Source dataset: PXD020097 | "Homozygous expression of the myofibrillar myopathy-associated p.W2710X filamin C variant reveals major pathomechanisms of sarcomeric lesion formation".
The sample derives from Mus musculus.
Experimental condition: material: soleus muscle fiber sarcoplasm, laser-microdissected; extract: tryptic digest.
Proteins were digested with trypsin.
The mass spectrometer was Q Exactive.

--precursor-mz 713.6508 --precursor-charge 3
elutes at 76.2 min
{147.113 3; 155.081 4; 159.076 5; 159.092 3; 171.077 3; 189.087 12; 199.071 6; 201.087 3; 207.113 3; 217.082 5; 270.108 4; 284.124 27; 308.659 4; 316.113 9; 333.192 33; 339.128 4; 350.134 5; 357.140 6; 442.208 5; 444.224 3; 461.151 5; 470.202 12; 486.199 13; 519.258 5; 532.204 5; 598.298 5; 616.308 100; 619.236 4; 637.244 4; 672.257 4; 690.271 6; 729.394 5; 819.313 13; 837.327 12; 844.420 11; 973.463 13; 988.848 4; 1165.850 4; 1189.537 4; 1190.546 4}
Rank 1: ESASFDAEISEEDIPGEWK
P(correct): 99%
Modified residues: none
Calculated monoisotopic mass: 2137.9328 Da
Mass error: -1.0 ppm
Explained intensity: 88%
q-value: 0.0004
Source protein: Titin (Ttn, A2ASS6)
Position in protein: 13201-13219
Protein's organism: Mus musculus
Ion assignments: 147.113 = y1, 155.081 = int(PG), 159.076 = int(SA), 159.092 = immonium W, 189.087 = a2, 199.071 = b2-H2O, 201.087 = int(AE), 217.082 = b2, 270.108 = b3-H2O, 284.124 = int(PGE), 308.659 = y5²⁺, 316.113 = int(DAE), 333.192 = y2, 350.134 = int(SFD), 357.140 = b4-H2O, 444.224 = y3-H2O, 461.151 = int(SEED), 470.202 = int(PGEW), 519.258 = y4, 598.298 = y5-H2O, 616.308 = y5, 619.236 = b6-H2O, 637.244 = b6, 690.271 = b7-H2O, 729.394 = y6, 819.313 = b8-H2O, 837.327 = b8, 844.420 = y7, 973.463 = y8, 1189.537 = y10, 1190.546 = y10 13C